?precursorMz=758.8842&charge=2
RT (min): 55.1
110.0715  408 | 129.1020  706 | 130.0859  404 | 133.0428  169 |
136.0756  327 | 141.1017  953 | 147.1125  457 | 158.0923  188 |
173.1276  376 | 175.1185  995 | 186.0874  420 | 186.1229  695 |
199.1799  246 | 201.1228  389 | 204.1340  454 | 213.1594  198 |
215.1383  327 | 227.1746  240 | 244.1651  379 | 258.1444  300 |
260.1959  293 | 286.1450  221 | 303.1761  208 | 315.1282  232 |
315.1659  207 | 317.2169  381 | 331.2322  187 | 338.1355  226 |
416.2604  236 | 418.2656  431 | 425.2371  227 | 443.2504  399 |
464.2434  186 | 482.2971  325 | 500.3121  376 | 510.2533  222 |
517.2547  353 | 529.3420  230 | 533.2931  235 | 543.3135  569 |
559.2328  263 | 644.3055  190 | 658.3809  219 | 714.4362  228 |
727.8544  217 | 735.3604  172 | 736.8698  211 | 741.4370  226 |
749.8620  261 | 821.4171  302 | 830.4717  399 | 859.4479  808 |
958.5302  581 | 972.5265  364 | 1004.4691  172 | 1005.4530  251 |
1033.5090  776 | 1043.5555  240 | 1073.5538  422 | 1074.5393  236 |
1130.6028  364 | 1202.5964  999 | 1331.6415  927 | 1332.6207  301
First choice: (+57.02)-KEEDQATEILQR [medium, 65%]; K(+57.02)EEDQATEILQR [very low, 20%]
The doubt is over which residue is modified.
Protein's organism: Mus musculus
Precursor neutral mass: 1515.754 Da
Fragment matches, taking the likeliest candidate: 175.1185 y1 | 303.1761 y2 | 416.2604 y3 | 529.3420 y4 | 658.3809 y5 | 830.4717 y7 | 958.5302 y8 | 1073.5538 y9 | 1202.5964 y10 | 1331.6415 y11 | 186.1229 b1 | 315.1659 b2 | 559.2328 b4 | 158.0923 y1-NH3 | 315.1282 DQA internal

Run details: The specimen is from Mus musculus. Sample details: genotype: wild type. Protein digestion was performed with trypsin. Spectra were recorded on Q Exactive Plus using HCD fragmentation.